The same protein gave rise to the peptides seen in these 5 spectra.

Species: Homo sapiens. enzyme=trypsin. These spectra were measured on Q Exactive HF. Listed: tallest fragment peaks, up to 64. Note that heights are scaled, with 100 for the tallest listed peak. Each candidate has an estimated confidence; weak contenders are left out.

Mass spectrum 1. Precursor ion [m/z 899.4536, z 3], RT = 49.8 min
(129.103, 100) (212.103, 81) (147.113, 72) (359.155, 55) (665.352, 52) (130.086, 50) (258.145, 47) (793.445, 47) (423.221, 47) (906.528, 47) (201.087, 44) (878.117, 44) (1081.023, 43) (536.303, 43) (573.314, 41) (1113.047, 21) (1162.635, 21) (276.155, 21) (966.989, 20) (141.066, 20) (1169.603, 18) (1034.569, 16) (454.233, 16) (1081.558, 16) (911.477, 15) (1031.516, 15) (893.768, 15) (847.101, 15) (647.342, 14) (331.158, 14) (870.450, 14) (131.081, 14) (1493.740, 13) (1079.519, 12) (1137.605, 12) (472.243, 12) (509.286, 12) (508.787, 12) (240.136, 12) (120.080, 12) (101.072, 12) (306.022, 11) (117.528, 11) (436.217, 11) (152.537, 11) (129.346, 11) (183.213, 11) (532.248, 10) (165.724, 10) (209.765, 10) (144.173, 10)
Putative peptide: GTAELM[+15.9949]QQKEATTEQQLKELFEK - confident
Explained peaks: 129.103 is y1-H2O, 212.103 is b3-H2O, 147.113 is y1, 359.155 is b4, 665.352 is y5, 130.086 is y1-NH3, 258.145 is y2-H2O, 793.445 is y6, 423.221 is y3, 906.528 is y7, 201.087 is AE internal, 878.117 is p-CH4SO³⁺, 1081.023 is b19²⁺, 536.303 is y4, 573.314 is y9-NH3²⁺, 1113.047 is y18²⁺, 1162.635 is y9, 276.155 is y2, 966.989 is y16-NH3²⁺, 141.066 is b2-H2O, 1169.603 is y19²⁺, 1034.569 is y8, 454.233 is b5-H2O, 911.477 is y15²⁺, 893.768 is p-NH3³⁺, 647.342 is y5-H2O, 331.158 is a4, 131.081 is a2, 1137.605 is y19-CH4SO²⁺, 472.243 is b5, 509.286 is y8-NH3²⁺, 508.787 is y8-H2O²⁺, 120.080 is F immonium, 101.072 is Q immonium

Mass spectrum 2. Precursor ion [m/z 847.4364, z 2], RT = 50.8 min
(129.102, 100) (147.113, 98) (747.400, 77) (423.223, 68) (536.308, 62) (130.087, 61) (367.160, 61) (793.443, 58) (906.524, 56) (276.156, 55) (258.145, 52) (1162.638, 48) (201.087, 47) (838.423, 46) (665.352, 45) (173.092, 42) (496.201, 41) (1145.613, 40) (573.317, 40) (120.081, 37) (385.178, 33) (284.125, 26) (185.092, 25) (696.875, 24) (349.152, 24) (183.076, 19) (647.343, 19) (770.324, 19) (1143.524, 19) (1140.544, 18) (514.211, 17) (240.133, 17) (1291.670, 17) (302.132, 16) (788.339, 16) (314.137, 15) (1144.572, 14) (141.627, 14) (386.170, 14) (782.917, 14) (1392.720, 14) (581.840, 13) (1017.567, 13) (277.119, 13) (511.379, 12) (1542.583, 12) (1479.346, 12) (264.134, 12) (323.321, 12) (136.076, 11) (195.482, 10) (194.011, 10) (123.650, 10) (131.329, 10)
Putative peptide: EATTEQQLKELFEK - confident
Explained peaks: 129.102 is y1-H2O, 147.113 is y1, 747.400 is y12²⁺, 423.223 is y3, 536.308 is y4, 130.087 is y1-NH3, 793.443 is y6, 906.524 is y7, 276.156 is y2, 258.145 is y2-H2O, 1162.638 is y9, 201.087 is b2, 838.423 is p-H2O²⁺, 665.352 is y5, 173.092 is a2, 1145.613 is y9-NH3, 573.317 is y9-NH3²⁺, 120.081 is F immonium, 385.178 is b4-H2O, 284.125 is b3-H2O, 696.875 is y11²⁺, 183.076 is b2-H2O, 647.343 is y5-H2O, 770.324 is b7-H2O, 1140.544 is b10-H2O, 514.211 is b5-H2O, 1291.670 is y10, 302.132 is b3, 788.339 is b7, 782.917 is y13²⁺, 1392.720 is y11, 1017.567 is y8-NH3, 277.119 is FE internal

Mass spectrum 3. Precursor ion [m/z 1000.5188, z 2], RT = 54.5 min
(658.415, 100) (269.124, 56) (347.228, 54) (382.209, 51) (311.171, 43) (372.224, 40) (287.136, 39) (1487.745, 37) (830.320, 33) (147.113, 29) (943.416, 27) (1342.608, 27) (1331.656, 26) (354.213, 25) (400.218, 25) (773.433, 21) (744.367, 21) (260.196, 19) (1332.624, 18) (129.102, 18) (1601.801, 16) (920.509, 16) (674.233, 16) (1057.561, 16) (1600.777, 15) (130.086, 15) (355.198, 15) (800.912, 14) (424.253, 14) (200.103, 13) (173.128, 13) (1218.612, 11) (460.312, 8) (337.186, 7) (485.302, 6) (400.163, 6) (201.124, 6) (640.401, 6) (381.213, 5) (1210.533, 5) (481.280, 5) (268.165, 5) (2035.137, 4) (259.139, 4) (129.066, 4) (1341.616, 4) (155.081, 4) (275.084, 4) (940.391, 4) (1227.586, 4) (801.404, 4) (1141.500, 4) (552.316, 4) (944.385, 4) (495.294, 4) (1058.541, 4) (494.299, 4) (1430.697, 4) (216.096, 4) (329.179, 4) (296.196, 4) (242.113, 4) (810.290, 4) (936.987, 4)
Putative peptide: AGASIIGVNC[+57.0215]HFDPTISLK - confident
Explained peaks: 658.415 is y6, 269.124 is b4-H2O, 347.228 is y3, 382.209 is b5-H2O, 372.224 is a5, 287.136 is b4, 1487.745 is y13, 147.113 is y1, 1342.608 is b13, 1331.656 is y11, 400.218 is b5, 773.433 is y7, 744.367 is y13²⁺, 260.196 is y2, 129.102 is y1-H2O, 920.509 is y8, 1057.561 is y9, 130.086 is y1-NH3, 800.912 is y14²⁺, 200.103 is b3, 173.128 is SI-CO internal, 460.312 is y4, 400.163 is HFD internal, 201.124 is SI internal, 640.401 is y6-H2O, 259.139 is a4, 129.066 is b2, 1227.586 is b12, 552.316 is b7-H2O, 495.294 is b6-H2O, 1430.697 is y12, 216.096 is GAS internal, 329.179 is GASI internal

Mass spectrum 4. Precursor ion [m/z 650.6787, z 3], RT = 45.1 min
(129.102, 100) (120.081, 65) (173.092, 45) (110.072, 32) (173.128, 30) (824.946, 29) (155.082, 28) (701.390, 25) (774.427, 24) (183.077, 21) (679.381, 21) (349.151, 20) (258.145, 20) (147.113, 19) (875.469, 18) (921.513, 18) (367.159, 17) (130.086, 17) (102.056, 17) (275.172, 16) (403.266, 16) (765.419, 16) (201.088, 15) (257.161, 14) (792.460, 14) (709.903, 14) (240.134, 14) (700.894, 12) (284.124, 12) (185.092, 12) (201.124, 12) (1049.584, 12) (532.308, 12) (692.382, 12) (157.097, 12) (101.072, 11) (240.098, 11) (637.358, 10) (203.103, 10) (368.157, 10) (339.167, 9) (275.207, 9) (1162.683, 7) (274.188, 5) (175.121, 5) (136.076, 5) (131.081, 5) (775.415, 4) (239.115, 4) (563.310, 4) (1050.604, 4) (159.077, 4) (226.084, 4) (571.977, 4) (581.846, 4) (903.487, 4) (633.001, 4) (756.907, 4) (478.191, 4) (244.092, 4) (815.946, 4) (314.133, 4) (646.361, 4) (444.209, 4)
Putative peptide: EATTEQQLKELFEKQK - confident
Explained peaks: 129.102 is y1-H2O, 120.081 is F immonium, 173.092 is a2, 824.946 is y13²⁺, 701.390 is y11-NH3²⁺, 774.427 is y12²⁺, 183.077 is b2-H2O, 679.381 is y5, 258.145 is y2-NH3, 147.113 is y1, 875.469 is y14²⁺, 921.513 is y7, 130.086 is y1-NH3, 102.056 is a1, 275.172 is y2, 403.266 is y3, 765.419 is y12-H2O²⁺, 201.088 is b2, 257.161 is y2-H2O, 792.460 is y6, 709.903 is y11²⁺, 700.894 is y11-H2O²⁺, 284.124 is b3-H2O, 185.092 is TT-H2O internal, 532.308 is y4, 101.072 is Q immonium, 637.358 is y10-NH3²⁺, 203.103 is TT internal, 1162.683 is y9, 581.846 is y9²⁺, 903.487 is y7-H2O, 815.946 is y13-H2O²⁺

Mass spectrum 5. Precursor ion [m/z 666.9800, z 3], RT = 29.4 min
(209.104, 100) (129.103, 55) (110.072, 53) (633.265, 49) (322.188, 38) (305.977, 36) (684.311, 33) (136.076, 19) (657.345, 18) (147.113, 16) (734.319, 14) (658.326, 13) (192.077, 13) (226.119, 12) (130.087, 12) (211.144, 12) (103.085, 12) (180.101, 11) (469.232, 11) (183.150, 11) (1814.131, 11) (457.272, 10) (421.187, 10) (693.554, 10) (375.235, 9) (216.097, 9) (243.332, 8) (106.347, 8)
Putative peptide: AHLM[+15.9949]SQPLAYHTPDC[+57.0215]NK - confident
Explained peaks: 209.104 is b2, 129.103 is y1-H2O, 110.072 is H immonium, 633.265 is y5, 322.188 is b3, 684.311 is b6, 136.076 is Y immonium, 147.113 is y1, 734.319 is y6, 226.119 is QP internal, 130.087 is y1-NH3, 211.144 is PL internal, 469.232 is b4, 183.150 is PL-CO internal, 421.187 is y3, 216.097 is SQ internal

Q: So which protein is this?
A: Betaine--homocysteine S-methyltransferase 1 (BHMT, Q93088).

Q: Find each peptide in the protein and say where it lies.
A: AGASIIGVNCHFDPTISLK (208-226), AHLMSQPLAYHTPDCNK (242-258), GTAELMQQKEATTEQQLKELFEK (378-400), EATTEQQLKELFEK (387-400), EATTEQQLKELFEKQK (387-402).

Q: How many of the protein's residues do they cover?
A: Together they cover 61 out of 406 residues (15%).